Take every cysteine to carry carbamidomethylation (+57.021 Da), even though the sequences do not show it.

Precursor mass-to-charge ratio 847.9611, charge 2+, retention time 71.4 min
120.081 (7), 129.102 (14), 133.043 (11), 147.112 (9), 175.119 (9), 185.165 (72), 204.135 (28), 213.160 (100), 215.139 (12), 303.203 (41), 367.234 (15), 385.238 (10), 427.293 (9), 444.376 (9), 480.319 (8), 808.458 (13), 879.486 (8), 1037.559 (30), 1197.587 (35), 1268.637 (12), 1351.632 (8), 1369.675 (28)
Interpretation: VIITACGTASYAALVGK 0.99
PTMs: only the fixed ones; Chemical formula: C75H127N19O23S; Theoretical neutral mass: 1693.9073 Da; Measured neutral mass: 1693.908 Da; Order not fixed by the main ion series: V1-I2, G7-T8, S10-L14
Explained peaks:
120.081 7 none
129.102 14 y1-H2O
133.043 11 Imm-C(cam)
147.112 9 y1
175.119 9 none
185.165 72 a2
204.135 28 y2
213.160 100 b2
215.139 12 internal-IT
303.203 41 y3
367.234 15 none
385.238 10 none
427.293 9 b4
444.376 9 none
480.319 8 b5-H2O
808.458 13 y8
879.486 8 y9
1037.559 30 y11
1197.587 35 y12
1268.637 12 y13
1351.632 8 none
1369.675 28 y14

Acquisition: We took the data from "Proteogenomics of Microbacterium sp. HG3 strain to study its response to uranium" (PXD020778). The sample was sourced from Microbacterium sp. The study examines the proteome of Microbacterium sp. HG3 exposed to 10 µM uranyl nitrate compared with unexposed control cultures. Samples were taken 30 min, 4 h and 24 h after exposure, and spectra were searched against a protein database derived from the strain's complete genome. Experimental condition: strain: HG3. Enzyme: trypsin. The measurements were made on Q Exactive HF.